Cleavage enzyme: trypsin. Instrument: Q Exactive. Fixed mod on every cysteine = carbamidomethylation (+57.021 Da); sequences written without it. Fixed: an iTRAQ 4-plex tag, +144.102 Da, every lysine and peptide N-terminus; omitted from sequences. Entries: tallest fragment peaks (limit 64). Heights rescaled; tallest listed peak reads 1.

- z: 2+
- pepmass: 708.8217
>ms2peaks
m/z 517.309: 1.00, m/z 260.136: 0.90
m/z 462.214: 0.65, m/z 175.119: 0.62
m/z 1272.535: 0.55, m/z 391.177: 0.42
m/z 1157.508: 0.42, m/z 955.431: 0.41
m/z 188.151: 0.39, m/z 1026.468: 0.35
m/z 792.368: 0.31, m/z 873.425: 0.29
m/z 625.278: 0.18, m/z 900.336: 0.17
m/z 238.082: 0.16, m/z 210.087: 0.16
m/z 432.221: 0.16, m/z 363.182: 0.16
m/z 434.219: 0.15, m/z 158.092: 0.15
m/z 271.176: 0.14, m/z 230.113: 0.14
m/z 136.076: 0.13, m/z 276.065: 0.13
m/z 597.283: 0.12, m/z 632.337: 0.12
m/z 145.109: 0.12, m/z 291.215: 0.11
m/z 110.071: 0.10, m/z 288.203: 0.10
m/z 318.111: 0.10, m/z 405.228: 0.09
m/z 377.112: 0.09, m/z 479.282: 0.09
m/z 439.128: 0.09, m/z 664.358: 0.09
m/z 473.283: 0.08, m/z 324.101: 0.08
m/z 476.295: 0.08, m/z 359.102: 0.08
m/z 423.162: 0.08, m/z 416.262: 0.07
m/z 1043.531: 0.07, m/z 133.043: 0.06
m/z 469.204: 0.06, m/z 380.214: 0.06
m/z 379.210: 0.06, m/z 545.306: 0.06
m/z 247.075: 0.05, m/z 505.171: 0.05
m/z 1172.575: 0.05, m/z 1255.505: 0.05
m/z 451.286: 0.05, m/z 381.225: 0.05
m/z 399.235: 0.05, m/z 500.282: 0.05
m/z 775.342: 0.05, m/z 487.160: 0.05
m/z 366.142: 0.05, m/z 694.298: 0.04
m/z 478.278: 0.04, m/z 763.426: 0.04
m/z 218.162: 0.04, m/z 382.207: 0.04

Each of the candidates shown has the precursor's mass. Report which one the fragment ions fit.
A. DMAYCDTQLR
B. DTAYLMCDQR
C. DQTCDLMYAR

Candidate A: DMAYCDTQLR.

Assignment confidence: 99%
Fragment matches:
133.043 immonium C(cam)
136.076 immonium Y
145.109 tag ion
158.092 y1-NH3
175.119 y1
230.113 int. TQ
260.136 b1
271.176 y2-NH3
276.065 int. CD
288.203 y2
324.101 int. YC
359.102 int. CDT-H2O
363.182 a2
377.112 int. CDT
391.177 b2
399.235 y3-NH3
416.262 y3
434.219 a3
439.128 int. YCD
462.214 b3
500.282 y4-NH3
505.171 int. CDTQ
517.309 y4
597.283 a4
625.278 b4
632.337 y5
775.342 y6-NH3
792.368 y6
900.336 b6
955.431 y7
1026.468 y8
1157.508 y9